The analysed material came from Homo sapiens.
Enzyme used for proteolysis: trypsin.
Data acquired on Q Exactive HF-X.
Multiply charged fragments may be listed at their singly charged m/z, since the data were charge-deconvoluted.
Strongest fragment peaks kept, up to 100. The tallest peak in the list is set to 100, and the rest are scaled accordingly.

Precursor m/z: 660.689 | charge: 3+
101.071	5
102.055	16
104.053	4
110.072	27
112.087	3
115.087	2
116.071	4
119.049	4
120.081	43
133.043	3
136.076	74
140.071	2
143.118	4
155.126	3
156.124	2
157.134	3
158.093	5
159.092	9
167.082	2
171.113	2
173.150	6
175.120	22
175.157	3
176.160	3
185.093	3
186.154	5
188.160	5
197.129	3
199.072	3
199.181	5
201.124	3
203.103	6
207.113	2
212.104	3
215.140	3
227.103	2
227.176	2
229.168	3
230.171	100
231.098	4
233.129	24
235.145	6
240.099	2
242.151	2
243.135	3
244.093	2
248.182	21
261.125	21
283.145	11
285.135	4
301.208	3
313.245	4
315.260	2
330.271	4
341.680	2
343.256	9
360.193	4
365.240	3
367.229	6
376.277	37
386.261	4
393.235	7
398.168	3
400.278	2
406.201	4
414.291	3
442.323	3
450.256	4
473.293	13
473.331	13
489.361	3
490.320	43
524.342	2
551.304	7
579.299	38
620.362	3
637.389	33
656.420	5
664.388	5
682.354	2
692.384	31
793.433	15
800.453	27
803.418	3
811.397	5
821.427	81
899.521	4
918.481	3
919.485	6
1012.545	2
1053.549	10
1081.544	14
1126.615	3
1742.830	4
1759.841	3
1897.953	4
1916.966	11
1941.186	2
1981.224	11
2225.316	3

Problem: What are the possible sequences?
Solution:
  (tmt)-YGELEPYVYFNK(tmt) 99%

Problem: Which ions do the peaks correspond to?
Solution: 376.277 is y1; 490.320 is y2; 637.389 is y3; 800.453 is y4; 899.521 is y5; 393.235 is b1; 450.256 is b2; 579.299 is b3; 692.384 is b4; 821.427 is b5; 918.481 is b6; 1081.544 is b7; 473.293 is y2-NH3; 620.362 is y3-NH3; 803.418 is b5-H2O; 365.240 is a1; 551.304 is a3; 664.388 is a4; 793.433 is a5; 1053.549 is a7; 215.140 is int(EL-CO); 227.103 is int(EP); 233.129 is int(PY-CO); 243.135 is int(EL); 261.125 is int(PY); 360.193 is int(PYV); 102.055 is imm. E; 120.081 is imm. F; 136.076 is imm. Y; 230.171 is tag ion

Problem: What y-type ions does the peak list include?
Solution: y1, y2, y3, y4 and y5.

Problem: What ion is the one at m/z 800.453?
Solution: m/z 800.453 = y4; the last 4 residues (YFNK), charge 1+.

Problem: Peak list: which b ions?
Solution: b1, b2, b3, b4, b5, b6 and b7.